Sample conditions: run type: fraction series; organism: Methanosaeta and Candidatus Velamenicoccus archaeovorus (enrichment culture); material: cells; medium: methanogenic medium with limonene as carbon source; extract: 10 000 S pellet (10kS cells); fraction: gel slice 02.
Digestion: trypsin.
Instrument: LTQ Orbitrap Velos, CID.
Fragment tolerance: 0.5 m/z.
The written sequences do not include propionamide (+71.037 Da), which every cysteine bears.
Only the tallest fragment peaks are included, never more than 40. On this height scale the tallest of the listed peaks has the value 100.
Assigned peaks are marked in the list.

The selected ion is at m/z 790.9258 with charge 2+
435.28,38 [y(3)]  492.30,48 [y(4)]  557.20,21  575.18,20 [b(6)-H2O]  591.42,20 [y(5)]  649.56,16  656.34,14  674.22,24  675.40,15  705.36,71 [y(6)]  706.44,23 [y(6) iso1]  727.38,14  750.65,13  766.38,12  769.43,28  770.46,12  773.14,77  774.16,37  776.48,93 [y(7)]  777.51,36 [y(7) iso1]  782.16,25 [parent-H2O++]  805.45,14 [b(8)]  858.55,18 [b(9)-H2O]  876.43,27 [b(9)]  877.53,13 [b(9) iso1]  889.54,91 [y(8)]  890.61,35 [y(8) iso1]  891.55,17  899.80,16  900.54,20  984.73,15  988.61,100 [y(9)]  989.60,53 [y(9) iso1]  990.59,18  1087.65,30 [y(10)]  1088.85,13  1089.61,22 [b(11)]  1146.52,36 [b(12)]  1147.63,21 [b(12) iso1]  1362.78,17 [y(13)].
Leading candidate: AM(ox)SSTVVLANVGFLR
Match confidence: 0.99
Modified residues: oxidation on M2
Formula: C69H117N19O21S
Calculated mass: 1579.8392 Da
Intensity explained: 69%